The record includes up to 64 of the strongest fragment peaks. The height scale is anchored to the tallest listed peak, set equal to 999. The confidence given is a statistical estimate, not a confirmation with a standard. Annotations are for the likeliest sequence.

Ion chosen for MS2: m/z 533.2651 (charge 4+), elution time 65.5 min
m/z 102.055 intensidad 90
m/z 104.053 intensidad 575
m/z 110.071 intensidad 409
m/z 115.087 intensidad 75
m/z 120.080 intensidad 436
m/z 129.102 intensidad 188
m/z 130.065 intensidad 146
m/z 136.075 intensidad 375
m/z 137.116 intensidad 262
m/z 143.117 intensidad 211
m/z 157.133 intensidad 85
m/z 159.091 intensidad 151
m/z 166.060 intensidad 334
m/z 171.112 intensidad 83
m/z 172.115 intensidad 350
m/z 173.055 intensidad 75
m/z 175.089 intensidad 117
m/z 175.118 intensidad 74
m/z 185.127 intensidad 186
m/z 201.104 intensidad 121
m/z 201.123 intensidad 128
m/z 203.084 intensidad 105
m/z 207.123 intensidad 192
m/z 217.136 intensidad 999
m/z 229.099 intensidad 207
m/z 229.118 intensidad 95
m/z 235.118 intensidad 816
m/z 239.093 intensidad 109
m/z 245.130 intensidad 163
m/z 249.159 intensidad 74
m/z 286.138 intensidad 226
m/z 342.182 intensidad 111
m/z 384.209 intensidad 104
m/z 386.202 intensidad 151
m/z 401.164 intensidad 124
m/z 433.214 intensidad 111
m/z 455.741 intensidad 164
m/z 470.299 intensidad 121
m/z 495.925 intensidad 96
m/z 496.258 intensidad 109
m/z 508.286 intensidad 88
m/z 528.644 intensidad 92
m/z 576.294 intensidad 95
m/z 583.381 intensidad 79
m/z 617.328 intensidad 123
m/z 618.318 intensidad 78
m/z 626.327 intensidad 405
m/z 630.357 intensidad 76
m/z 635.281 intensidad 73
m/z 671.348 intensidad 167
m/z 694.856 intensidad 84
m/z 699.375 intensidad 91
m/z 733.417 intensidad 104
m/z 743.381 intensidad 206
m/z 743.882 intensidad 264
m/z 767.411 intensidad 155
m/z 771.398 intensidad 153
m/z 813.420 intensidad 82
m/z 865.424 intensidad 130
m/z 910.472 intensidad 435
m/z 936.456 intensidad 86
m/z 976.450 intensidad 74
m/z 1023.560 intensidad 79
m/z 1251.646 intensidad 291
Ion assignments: {"imm(M)": 104.053, "imm(H)": 110.071, "imm(F)": 120.080, "y1-H2O": 129.102, "imm(Y)": 136.075, "internal GL-CO": 143.117, "internal GL": 171.112, "internal DG": 173.055, "internal PM-CO": 201.104, "internal LD-CO": 201.123, "internal PH-CO": 207.123, "a2": 217.136, "internal PM": 229.099, "internal LD": 229.118, "internal PH": 235.118, "b2": 245.130, "internal LDG": 286.138, "internal PML": 342.182, "internal DGLD": 401.164, "y7(2+)": 455.741, "y12(3+)": 495.925, "y12(3+)+i": 496.258, "internal PHPML": 576.294, "y10(2+)": 626.327, "y11(2+)": 694.856, "y5": 699.375, "y12(2+)": 743.381, "y12(2+)+i": 743.882, "y6": 813.420, "y7": 910.472, "b9": 976.450, "y8": 1023.560, "y10": 1251.646}
Possible identities:
* MLDGLDPHPMLPNYKNFK	high, 99%
Formula: C97H148N24O26S2
Monoisotopic mass: 2129.0438 Da
Species: Homo sapiens
Observed mass: 2129.031 Da
Order not fixed by the main ion series: M1-L2, D3-D6, Y14-K18

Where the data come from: Taxon: Homo sapiens. Digestion was done with trypsin. Fragmentation | HCD.